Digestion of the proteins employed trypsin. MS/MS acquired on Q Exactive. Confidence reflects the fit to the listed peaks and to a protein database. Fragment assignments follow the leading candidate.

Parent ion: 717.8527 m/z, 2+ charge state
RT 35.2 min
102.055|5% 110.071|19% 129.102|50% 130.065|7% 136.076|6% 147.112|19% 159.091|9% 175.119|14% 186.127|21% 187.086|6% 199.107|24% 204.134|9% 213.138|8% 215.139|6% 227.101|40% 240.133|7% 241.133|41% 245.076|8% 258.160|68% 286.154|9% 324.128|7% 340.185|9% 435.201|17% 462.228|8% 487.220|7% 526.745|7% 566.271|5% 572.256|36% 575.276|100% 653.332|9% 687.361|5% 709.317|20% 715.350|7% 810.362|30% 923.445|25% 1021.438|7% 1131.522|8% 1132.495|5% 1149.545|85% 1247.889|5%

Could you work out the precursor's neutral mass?
1433.691 Da, which is the difference m/z − 1.00728 multiplied by 2.

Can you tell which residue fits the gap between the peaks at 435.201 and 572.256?
The separation is 137.055, consistent with histidine (H) at residue mass 137.059.

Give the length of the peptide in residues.
Number of residues: 11.

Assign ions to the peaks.
102.06 -> imm E | 110.07 -> imm H | 129.10 -> y1-H2O | 147.11 -> y1 | 159.09 -> imm W | 199.11 -> internal PE-CO | 215.14 -> internal IT | 227.10 -> internal PE | 258.16 -> a2 | 286.15 -> b2 | 340.19 -> internal PEI | 435.20 -> y3 | 462.23 -> y7++ | 526.75 -> y8++ | 566.27 -> y9-H2O++ | 572.26 -> y4 | 575.28 -> y9++ | 709.32 -> y5 | 715.35 -> internal PEITHH | 810.36 -> y6 | 923.45 -> y7 | 1131.52 -> y9-H2O | 1149.55 -> y9

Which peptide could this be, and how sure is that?
WVPEITHHC[Carbamidomethyl]QK
Match probability: 0.99

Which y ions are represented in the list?
y1, y3, y4, y5, y6, y7, y8 and y9.

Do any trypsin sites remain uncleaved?
No.

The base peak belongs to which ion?
The ion observed at m/z 575.276 is y9++. It represents the last 9 residues (PEITHHCQK), charge 2+.